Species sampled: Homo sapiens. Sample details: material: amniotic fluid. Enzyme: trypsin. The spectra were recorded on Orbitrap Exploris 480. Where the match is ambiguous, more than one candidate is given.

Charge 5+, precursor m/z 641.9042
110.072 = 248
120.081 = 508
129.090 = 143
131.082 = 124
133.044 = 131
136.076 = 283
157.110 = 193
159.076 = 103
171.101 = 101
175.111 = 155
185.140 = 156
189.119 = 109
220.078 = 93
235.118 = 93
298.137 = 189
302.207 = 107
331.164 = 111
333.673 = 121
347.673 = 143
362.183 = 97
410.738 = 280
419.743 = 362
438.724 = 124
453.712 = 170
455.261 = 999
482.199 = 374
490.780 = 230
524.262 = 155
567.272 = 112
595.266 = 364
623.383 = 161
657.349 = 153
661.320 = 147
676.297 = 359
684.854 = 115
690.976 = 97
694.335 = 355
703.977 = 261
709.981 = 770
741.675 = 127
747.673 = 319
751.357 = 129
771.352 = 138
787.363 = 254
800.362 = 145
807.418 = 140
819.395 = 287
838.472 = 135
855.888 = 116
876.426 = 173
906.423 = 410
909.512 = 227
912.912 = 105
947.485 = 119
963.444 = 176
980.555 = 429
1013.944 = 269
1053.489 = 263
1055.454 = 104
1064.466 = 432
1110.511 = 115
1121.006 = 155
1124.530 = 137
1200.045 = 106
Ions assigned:
- H immonium, 110.07
- F immonium, 120.08
- internal-SA-28, 131.08
- a1, 133.04
- Y immonium, 136.08
- y1-18, 157.11
- internal-SA, 159.08
- a2, 220.08
- internal-PH, 235.12
- b5^2, 298.14
- y4^2, 331.16
- b6^2, 347.67
- b8-18^2, 438.72
- y7^2, 453.71
- y3, 524.26
- a5, 567.27
- b5, 595.27
- y4, 661.32
- y17^3, 676.30
- b6, 694.34
- y18^3, 709.98
- y19^3, 747.67
- y20^3, 771.35
- y21^3, 800.36
- b7, 807.42
- y6, 819.40
- y14^2, 855.89
- y7, 906.42
- y15^2, 912.91
- b9-18, 947.49
- y17^2, 1013.94
- y8, 1053.49
- y18-18^2, 1055.45
- y18^2, 1064.47
- y19^2, 1121.01
- y9, 1124.53
- y21^2, 1200.05
Best hit: C[+57.0215]SPHLVLSALTSDNH[+57.0215]GATYAFSGTHYWR [toss-up]
Measured neutral mass: 3204.485 Da